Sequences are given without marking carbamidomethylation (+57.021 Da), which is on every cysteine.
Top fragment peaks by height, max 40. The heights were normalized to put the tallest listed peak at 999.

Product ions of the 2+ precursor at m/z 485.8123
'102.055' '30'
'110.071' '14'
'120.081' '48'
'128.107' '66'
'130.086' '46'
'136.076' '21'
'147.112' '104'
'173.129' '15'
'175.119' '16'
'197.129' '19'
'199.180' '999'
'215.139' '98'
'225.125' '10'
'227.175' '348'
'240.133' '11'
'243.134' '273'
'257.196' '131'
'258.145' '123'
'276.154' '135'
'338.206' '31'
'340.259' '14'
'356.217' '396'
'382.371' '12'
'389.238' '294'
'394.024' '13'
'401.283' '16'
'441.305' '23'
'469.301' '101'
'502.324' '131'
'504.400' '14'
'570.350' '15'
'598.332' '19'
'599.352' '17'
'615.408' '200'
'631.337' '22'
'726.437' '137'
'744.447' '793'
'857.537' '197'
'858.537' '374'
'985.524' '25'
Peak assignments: 147.112 [y1 +K], 276.154 [y2 +E], 389.238 [y3 +L], 502.324 [y4 +L], 615.408 [y5 +L], 744.447 [y6 +E], 857.537 [y7 +L], 227.175 [b2 +LL], 356.217 [b3 +E], 469.301 [b4 +L], 130.086 [y1-17], 258.145 [y2-18], 726.437 [y6-18], 338.206 [b3-18], 199.180 [a2], 441.305 [a4], 215.139 [int(LE-28)], 225.125 [int(LE-18)], 243.134 [int(LE)], 340.259 [int(LLL)], 102.055 [immonium E]
Peptide: LLELLLEK
Est. probability: 99%
PTMs: none; Elemental formula: C46H83N9O13; Precursor error: -1.0 ppm; Share of listed intensity explained: 84%; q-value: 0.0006; Neutral mass: 969.610 Da

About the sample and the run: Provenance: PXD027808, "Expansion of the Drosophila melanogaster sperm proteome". Organism(s): Drosophila melanogaster. Sample conditions: strain: w1118; material: sperm from seminal vesicles; time: 7 days old; medium: cornmeal medium. Protease for the digest: trypsin. The instrument used was Q Exactive.